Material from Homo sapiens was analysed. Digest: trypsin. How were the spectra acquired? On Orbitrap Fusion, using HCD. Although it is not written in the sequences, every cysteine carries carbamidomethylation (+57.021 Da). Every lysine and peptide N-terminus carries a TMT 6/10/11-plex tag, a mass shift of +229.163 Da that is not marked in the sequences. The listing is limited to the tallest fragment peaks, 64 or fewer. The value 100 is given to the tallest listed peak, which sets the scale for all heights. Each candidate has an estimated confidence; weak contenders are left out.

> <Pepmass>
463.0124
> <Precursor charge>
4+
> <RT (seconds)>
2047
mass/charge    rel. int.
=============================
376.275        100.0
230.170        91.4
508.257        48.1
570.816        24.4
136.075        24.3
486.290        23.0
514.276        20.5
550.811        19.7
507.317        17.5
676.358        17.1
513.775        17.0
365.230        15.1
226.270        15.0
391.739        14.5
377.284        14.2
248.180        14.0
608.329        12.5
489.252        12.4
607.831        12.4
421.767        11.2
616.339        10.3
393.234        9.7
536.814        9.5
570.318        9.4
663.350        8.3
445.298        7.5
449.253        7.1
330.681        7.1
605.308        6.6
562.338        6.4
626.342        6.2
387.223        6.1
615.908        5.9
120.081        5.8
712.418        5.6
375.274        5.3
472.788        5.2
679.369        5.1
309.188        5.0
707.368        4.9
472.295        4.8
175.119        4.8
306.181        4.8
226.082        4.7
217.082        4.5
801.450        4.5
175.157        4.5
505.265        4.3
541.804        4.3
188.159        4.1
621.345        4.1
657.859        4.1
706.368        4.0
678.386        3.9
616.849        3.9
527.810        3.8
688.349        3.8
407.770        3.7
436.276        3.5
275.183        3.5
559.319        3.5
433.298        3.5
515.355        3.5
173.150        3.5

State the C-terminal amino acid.
Lysine (K).

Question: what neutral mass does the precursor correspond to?
1848.020 Da, from (m/z − 1.00728) × 4.

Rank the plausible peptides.
TRLELEENQMK [99%]

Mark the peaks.
230.170 is whole tag, 365.230 is b4²⁺, 376.275 is y1, 421.767 is b5²⁺, 486.290 is b6²⁺, 507.317 is y2, 541.804 is b7-H2O²⁺, 550.811 is b7²⁺, 607.831 is b8²⁺, 608.329 is b8²⁺ iso1, 663.350 is b9-NH3²⁺, 712.418 is b4-NH3

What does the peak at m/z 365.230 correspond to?
The ion b4²⁺ accounts for m/z 365.230: the first 4 residues (TRLE), charge 2+.

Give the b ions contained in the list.
b4, b5, b6, b7 and b8.